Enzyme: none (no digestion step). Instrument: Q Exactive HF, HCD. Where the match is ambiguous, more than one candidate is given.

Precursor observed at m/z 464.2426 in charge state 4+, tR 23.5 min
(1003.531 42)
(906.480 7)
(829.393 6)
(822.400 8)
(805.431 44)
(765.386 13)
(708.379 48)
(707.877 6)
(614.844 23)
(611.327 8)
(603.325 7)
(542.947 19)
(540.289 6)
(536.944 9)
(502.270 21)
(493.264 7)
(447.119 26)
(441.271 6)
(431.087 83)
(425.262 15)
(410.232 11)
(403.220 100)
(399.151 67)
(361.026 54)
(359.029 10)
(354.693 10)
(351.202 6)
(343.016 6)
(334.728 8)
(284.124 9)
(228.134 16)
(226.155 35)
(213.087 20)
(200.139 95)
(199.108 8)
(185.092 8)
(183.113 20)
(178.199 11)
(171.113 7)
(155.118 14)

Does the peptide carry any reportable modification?
No modification to report.

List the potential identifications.
NLPDADPKPTPPADHLR (prob. 99%)

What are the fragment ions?
171.113 is internal-PT-CO; 185.092 is internal-PD-CO; 199.108 is internal-PT; 200.139 is a2; 213.087 is internal-PD; 226.155 is internal-PK; 228.134 is b2; 284.124 is internal-PDA; 354.693 is y6^2; 399.151 is internal-PDAD; 403.220 is y7^2; 410.232 is y11^3; 425.262 is y3; 493.264 is y9-H2O^2; 502.270 is y9^2; 540.289 is y4; 542.947 is y15^3; 611.327 is y5; 614.844 is y11^2; 707.877 is y13^2; 708.379 is y6; 765.386 is y14^2; 805.431 is y7; 906.480 is y8; 1003.531 is y9

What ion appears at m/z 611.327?
It is y5 at m/z 611.327: the last 5 residues (ADHLR), charge 1+.

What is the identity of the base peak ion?
m/z 403.220 is y7^2: the last 7 residues (PPADHLR), charge 2+.

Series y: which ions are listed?
y3, y4, y5, y6, y7, y8, y9, y11, y13, y14 and y15.